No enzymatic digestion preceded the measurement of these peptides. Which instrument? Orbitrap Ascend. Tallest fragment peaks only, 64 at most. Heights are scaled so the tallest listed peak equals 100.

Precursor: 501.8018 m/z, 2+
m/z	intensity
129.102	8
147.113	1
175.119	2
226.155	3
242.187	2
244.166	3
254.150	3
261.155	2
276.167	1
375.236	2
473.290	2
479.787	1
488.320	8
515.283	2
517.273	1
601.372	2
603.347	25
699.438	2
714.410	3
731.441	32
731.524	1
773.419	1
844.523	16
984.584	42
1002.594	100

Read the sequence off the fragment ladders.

The 2+ precursor at m/z 501.8018 corresponds to a neutral mass of 1001.589 Da.

Reading the y ions from the C-terminus, with water plus a proton (19.018) as the start:
y1 175.119: +156.101 = R
y2 276.167: +101.048 = T
y3 375.236: +99.069 = V
y4 488.320: +113.084 = L/I
y5 603.347: +115.027 = D
y6 731.441: +128.094 = K
y7 844.523: +113.082 = L/I
How far from the last y ion to MH+? 158.07 = a gap (could be A + S, or G + T, in either order)

Reading, N- to C-terminus: {158.07}LKDLVTR (unresolved stretches are given as masses). L is written for L/I.

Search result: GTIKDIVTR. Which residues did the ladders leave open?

The gap of 158.07 is GT, calculated 158.069.
The peptide's calculated mass is 1001.587 Da.

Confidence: 0.99
Peak assignments: 1002.594 (parent+), 731.441 (y6+), 603.347 (y5+), 844.523 (y7+), 488.320 (y4+), 244.166 (a3+), 714.410 (y6-NH3+), 254.150 (b3-H2O+), 175.119 (y1+), 375.236 (y3+), 473.290 (y8++), 515.283 (b5+), 276.167 (y2+)